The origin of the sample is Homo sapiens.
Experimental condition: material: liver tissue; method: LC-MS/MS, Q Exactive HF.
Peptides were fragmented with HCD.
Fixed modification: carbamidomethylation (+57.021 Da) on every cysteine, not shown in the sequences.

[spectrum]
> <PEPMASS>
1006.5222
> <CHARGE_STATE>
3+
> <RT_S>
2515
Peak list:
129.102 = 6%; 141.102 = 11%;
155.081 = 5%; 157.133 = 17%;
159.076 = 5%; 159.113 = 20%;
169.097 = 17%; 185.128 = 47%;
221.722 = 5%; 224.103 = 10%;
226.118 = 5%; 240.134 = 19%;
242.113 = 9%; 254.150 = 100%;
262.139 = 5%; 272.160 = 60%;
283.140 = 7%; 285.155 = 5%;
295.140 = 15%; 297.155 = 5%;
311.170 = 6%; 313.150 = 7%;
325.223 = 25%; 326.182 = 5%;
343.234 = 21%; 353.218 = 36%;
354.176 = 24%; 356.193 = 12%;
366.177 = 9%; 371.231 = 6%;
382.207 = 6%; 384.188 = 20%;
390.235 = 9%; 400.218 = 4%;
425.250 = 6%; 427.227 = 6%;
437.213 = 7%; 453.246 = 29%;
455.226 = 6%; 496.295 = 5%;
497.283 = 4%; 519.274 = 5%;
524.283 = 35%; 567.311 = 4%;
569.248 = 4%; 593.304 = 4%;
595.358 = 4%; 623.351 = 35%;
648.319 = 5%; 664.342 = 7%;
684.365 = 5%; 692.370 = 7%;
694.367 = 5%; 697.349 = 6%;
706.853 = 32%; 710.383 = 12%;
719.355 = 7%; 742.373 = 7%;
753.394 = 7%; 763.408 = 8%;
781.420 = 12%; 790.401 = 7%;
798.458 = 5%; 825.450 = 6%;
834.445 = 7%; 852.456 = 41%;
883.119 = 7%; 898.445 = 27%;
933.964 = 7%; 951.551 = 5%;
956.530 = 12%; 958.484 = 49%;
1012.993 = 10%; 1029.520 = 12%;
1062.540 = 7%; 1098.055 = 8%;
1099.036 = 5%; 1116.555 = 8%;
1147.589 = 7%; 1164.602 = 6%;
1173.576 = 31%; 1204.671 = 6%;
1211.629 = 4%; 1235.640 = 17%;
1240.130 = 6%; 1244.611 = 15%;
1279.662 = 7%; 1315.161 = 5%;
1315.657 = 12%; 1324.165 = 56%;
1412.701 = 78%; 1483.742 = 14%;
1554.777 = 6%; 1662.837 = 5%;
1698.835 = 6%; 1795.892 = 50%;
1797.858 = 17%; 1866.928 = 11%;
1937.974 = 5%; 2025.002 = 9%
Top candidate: LASVPAGGAVAVSAAPGSAAPAAGSAPAAAEEKKD
Confidence: 99%
Also possible: none
Chemical formula: C129H213N37O46
Intensity explained: 70%
Protein match: Large ribosomal subunit protein P2 (RPLP2, P05387)
Precursor neutral mass: 3016.545 Da
Ions assigned:
  141.10 internal PA-CO
  155.08 internal PG
  157.13 a2
  159.08 internal AS
  169.10 internal PA
  185.13 b2
  224.10 internal PGS-H2O
  226.12 internal PAG
  240.13 internal AAP
  242.11 internal PGS
  254.15 b3-H2O
  262.14 y2
  272.16 b3
  283.14 internal PAGG
  285.16 internal GGAV
  297.16 internal AAPG
  311.17 internal AAPA
  313.15 internal APGS
  343.23 a4
  353.22 b4-H2O
  354.18 internal PAGGA
  371.23 b4
  384.19 internal PGSAA
  390.24 y3
  453.25 internal PAGGAV
  455.23 internal PAAGSA
  519.27 y4
  648.32 y5
  706.85 y15^2
  719.36 y6
  742.37 y16^2
  790.40 y7
  898.45 y20^2
  933.96 y21^2
  958.48 y9
  1012.99 y23^2
  1029.52 y10
  1062.54 y24^2
  1098.06 y25^2
  1116.56 y11
  1147.59 y26^2
  1173.58 y12
  1204.67 b15-H2O
  1211.63 y28^2
  1240.13 y29^2
  1244.61 y13
  1315.16 y31-H2O^2
  1315.66 y14
  1324.17 y31^2
  1412.70 y15
  1483.74 y16
  1554.78 y17
  1698.84 y19
  1795.89 y20
  1866.93 y21
  1937.97 y22
  2025.00 y23